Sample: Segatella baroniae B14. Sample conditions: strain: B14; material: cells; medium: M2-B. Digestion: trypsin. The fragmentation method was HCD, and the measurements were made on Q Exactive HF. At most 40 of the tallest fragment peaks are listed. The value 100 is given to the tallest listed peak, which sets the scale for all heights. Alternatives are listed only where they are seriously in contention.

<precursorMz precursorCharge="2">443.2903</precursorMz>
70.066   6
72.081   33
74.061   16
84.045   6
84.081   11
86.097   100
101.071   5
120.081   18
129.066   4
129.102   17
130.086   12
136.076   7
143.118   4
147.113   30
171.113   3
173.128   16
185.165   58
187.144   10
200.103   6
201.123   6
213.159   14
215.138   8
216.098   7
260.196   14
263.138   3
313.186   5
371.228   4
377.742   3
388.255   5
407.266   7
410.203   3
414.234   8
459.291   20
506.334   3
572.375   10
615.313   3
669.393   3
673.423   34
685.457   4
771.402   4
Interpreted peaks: 147.11 is y_1 +K | 388.26 is y_3 +IQ | 572.38 is y_5 +AL | 685.46 is y_6 +I | 201.12 is b_2 +TV | 129.10 is y_1-H2O | 130.09 is y_1-NH3 | 371.23 is y_3-NH3 | 74.06 is a_1 | 173.13 is a_2 | 185.17 is int. VI-CO | 213.16 is int. VI | 72.08 is imm(V) | 84.05 is imm(Q-NH3) | 84.08 is imm(K-NH3) | 86.10 is imm(L/I) | 101.07 is imm(Q)
Top candidate: TVIALIQK
Confidence: probable, 90%
Competing matches: TVIALQIK [outside chance, 10%]
These differ by one swap of neighbours.
Error: -3.9 ppm
Share of listed intensity explained: 65%
Backbone bonds with an ion: 4 of 7
Protein: dITP/XTP pyrophosphatase (rdgB, D8DXP3)